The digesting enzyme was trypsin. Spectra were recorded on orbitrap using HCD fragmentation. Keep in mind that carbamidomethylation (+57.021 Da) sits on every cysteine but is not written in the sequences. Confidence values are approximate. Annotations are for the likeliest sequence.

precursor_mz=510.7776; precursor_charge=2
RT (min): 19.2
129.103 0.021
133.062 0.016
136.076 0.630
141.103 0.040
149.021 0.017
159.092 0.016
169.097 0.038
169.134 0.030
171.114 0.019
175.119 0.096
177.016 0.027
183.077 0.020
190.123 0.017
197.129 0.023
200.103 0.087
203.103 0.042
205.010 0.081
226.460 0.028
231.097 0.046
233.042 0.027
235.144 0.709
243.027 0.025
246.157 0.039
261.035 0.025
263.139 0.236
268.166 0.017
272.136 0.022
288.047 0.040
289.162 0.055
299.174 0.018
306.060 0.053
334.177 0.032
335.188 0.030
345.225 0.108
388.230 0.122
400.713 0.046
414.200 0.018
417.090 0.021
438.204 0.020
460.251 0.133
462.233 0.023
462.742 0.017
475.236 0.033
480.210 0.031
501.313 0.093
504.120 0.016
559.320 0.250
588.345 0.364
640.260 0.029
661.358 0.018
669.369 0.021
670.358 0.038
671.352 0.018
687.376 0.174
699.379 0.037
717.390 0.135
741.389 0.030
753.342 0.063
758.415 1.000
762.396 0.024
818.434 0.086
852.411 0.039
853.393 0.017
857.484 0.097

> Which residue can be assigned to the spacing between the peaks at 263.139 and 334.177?
The gap amounts to 71.038; the matching residue is alanine (A) at residue mass 71.037.

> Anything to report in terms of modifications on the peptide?
No reportable modification.

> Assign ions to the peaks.
175.12 → y1 +R
246.16 → y2 +A
345.23 → y3 +V
460.25 → y4 +D
559.32 → y5 +V
687.38 → y6 +Q
758.42 → y7 +A
857.48 → y8 +V
263.14 → b2 +YV
334.18 → b3 +A
462.23 → b4 +Q
669.37 → y6-H2O
670.36 → y6-NH3
335.19 → y6-H2O^2
741.39 → y7-NH3
235.14 → a2
171.11 → int VA
200.10 → int AQ
299.17 → int VAQ
414.20 → int AQVD
136.08 → imm(Y)

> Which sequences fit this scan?
YVAQVDVAR
Reliability: almost certain
Other possibilities: none

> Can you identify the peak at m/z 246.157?
m/z 246.157 is due to y2, that is, the last 2 residues (AR), charge 1+.

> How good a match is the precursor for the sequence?
Theory gives m/z 510.7773; the error is then +0.6 ppm.

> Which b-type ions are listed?
b2, b3 and b4.

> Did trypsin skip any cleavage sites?
Zero missed sites.